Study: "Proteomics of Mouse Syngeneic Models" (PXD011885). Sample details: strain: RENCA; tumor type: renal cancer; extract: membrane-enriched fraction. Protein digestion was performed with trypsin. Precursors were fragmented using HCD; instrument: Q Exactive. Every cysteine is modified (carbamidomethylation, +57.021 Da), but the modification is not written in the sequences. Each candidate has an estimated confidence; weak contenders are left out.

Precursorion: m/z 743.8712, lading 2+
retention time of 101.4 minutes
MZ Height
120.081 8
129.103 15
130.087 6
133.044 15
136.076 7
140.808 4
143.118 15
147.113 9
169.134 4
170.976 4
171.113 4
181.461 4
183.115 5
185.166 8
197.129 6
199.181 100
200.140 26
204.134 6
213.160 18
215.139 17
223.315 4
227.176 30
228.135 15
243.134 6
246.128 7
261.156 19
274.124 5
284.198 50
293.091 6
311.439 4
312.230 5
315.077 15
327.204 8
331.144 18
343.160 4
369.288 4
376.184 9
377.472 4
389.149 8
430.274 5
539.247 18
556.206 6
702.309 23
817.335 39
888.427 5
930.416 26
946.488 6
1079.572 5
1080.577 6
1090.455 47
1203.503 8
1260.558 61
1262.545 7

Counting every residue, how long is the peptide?
13 amino acid residues.

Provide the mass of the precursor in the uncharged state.
The m/z less the proton mass (1.00728), all multiplied by 2, is 1485.728 Da.

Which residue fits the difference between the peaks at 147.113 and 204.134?
Gap of 57.021 observed, consistent with residue mass 57.021 for glycine (G).

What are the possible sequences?
LIGLCIDYYDGGK
Chance of being right: 0.99
Other contenders: -

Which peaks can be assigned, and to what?
147.113 y1 +K, 204.134 y2 +G, 261.156 y3 +G, 376.184 y4 +D, 539.247 y5 +Y, 702.309 y6 +Y, 817.335 y7 +D, 930.416 y8 +I, 1090.455 y9 +C, 1260.558 y11 +GL, 227.176 b2 +LI, 284.198 b3 +G, 129.103 y1-18, 130.087 y1-17, 199.181 a2, 143.118 int IG-28, 171.113 int IG, 246.128 int LC-28, 274.124 int LC, 331.144 int GLC, 389.149 int CID, 133.044 immonium C(cam), 136.076 immonium Y